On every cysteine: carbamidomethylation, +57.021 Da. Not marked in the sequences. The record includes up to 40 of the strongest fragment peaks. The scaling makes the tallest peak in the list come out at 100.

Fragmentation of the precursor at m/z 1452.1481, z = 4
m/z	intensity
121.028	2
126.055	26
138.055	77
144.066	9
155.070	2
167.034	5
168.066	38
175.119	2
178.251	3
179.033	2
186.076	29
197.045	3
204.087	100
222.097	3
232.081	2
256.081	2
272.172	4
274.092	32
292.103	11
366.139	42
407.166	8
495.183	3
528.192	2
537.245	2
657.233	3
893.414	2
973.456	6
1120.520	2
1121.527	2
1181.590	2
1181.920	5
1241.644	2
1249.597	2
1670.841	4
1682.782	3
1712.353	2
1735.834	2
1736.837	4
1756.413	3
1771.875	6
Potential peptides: no peptide assigned

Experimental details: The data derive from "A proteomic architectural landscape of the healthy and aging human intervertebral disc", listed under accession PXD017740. The material is from Homo sapiens. Conditions of this sample: material: intervertebral disc; extract: 4M guanidine hydrochloride extract, tryptic peptides; fraction: high pH reversed-phase fraction 2. Digestion protease: trypsin. Which instrument and fragmentation? Orbitrap Fusion Lumos and HCD.